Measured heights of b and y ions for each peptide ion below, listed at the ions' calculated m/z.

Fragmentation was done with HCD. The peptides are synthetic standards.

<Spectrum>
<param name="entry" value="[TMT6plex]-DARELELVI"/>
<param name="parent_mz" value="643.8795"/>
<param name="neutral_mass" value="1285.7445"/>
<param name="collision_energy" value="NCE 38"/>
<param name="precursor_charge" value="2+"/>
<moz>472.256 528.798 578.332 942.562 345.197 231.170 1056.589 351.193 407.735 132.102 416.234 814.462 572.335 1155.657 871.525</moz>
<I>1.000 0.740 0.450 0.230 0.170 0.140 0.120 0.090 0.080 0.060 0.030 0.030 0.020 0.020 0.010</I>
<annotation>"b6++" "b7++" "b8++" "y8" "b1" "y2" "b7" "b4++" "b5++" "y1" "b2" "b5" "b3" "b8" "y7"</annotation>
</Spectrum>

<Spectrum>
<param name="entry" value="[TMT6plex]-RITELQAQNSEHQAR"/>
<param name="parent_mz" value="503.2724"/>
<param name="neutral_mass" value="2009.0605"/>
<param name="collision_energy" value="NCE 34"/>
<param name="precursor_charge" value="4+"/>
<moz>485.798 511.274 521.316 585.346 374.215 175.119 256.140 642.367 640.316 841.391 727.348 750.404 421.768 685.883 546.292 246.156 365.226 364.178 641.318 520.747 421.199 588.978</moz>
<I>1.000 0.790 0.770 0.640 0.510 0.430 0.430 0.390 0.290 0.270 0.260 0.250 0.240 0.190 0.180 0.160 0.130 0.120 0.110 0.100 0.090 0.090</I>
<annotation>"b6++" "y4" "b7++" "b8++" "y3" "y1" "y4++" "b9++" "y5" "y7" "y6" "b11++" "b5++" "b10++" "b12+++" "y2" "b4++" "y6++" "y11++" "y9++" "y7++" "b13+++"</annotation>
</Spectrum>

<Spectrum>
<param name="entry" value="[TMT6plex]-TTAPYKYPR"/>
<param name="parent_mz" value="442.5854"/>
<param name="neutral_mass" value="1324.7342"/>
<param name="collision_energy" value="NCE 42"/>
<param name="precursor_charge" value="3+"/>
<moz>175.119 432.266 503.303 272.172 331.218 435.235 563.330 726.393 823.446 894.483</moz>
<I>1.000 0.470 0.360 0.280 0.180 0.170 0.130 0.100 0.040 0.030</I>
<annotation>"y1" "b2" "b3" "y2" "b1" "y3" "y4" "y5" "y6" "y7"</annotation>
</Spectrum>

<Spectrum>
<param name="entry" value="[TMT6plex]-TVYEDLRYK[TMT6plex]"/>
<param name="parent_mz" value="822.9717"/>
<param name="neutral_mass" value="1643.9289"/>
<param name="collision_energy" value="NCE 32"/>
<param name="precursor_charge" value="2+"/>
<moz>808.524 837.419 404.766 331.218 376.276 430.286 1215.657 539.339 1314.725 553.806 722.392 593.350 923.551 1106.604 1052.594 657.866 462.279 635.337</moz>
<I>1.000 0.870 0.230 0.180 0.150 0.150 0.150 0.140 0.110 0.100 0.090 0.080 0.060 0.050 0.040 0.030 0.020 0.020</I>
<annotation>"y4" "b5" "y4++" "b1" "y1" "b2" "y7" "y2" "y8" "b7++" "b4" "b3" "y5" "b7" "y6" "y8++" "y5++" "b8++"</annotation>
</Spectrum>

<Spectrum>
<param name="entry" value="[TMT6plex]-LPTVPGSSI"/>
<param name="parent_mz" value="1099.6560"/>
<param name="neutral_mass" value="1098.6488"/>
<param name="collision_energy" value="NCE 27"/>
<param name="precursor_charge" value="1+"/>
<moz>640.423 460.240 343.254 757.409 541.355 881.529 559.309 968.561 440.307 794.497</moz>
<I>1.000 0.420 0.340 0.290 0.130 0.050 0.040 0.040 0.020 0.020</I>
<annotation>"b4" "y5" "b1" "y8" "b3" "b7" "y6" "b8" "b2" "b6"</annotation>
</Spectrum>

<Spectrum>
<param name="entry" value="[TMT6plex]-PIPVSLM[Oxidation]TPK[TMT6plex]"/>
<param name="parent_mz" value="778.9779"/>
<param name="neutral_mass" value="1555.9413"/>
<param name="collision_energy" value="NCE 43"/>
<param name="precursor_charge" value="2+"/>
<moz>473.328 440.307 376.276 574.376 723.460 327.223 636.428 836.544 537.360</moz>
<I>1.000 0.720 0.180 0.120 0.100 0.090 0.080 0.040 0.020</I>
<annotation>"y2" "b2" "y1" "y3" "b5" "b1" "b4" "b6" "b3"</annotation>
</Spectrum>

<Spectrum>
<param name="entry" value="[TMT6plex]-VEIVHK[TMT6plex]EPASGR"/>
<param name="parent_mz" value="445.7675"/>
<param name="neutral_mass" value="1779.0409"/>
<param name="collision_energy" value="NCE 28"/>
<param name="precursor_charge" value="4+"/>
<moz>431.936 487.262 555.815 388.922 571.365 670.434 370.879 458.281 404.250 616.305 647.400 244.135 464.287 175.119 390.210 403.902 441.596 605.349 487.966 319.172 535.984 582.879 329.239 516.977</moz>
<I>1.000 1.000 0.500 0.380 0.340 0.330 0.250 0.230 0.220 0.160 0.120 0.110 0.080 0.070 0.070 0.060 0.060 0.060 0.050 0.040 0.040 0.040 0.020 0.020</I>
<annotation>"b7+++" "y5" "y8++" "b6+++" "b3" "b4" "y8+++" "b2" "b5++" "y6" "b7++" "y5++" "b8+++" "y1" "y4" "y9+++" "y10+++" "y9++" "b9+++" "y3" "b11+++" "b6++" "b1" "b10+++"</annotation>
</Spectrum>

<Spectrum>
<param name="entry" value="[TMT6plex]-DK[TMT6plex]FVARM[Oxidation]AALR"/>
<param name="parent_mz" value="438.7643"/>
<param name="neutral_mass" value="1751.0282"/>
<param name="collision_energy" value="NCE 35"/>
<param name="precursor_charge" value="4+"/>
<moz>425.265 474.800 175.119 430.277 510.318 392.582 359.240 351.731 345.197 288.203 526.646 488.951 469.953 465.272 577.313 215.642</moz>
<I>1.000 0.910 0.710 0.700 0.680 0.490 0.380 0.350 0.230 0.170 0.150 0.140 0.070 0.050 0.040 0.020</I>
<annotation>"b3++" "b4++" "y1" "y4" "b5++" "b6+++" "y3" "b2++" "b1" "y2" "b10+++" "b9+++" "y10+++" "b8+++" "y5" "y4++"</annotation>
</Spectrum>